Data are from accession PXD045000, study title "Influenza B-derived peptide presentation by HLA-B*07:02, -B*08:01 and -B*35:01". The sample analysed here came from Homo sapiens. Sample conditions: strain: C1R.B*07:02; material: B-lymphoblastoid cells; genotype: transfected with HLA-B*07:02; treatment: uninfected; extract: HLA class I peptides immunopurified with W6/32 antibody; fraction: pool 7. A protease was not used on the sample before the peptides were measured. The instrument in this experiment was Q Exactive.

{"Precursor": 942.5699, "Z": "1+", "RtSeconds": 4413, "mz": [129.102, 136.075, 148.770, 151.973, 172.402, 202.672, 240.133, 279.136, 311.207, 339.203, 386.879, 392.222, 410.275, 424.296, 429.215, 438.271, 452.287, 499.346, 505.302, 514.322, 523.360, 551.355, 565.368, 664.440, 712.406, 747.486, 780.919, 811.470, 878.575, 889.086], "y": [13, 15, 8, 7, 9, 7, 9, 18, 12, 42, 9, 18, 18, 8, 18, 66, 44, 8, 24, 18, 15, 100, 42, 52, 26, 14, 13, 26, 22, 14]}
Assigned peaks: 279.136 y2, 392.222 y3, 505.302 y4, 339.203 b4, 438.271 b5, 551.355 b6, 664.440 b7, 811.470 b8, 311.207 a4, 410.275 a5, 523.360 a6, 878.575 prec-CH4SO, 240.133 internal-PAA, 452.287 internal-PAAVI, 565.368 internal-PAAVIL
Plausible peptides:
  VPAAVILM[+15.9949]L (confidence 80%)
  PQLIVIM[+15.9949]L (confidence 20%)
Observed mass: 941.563 Da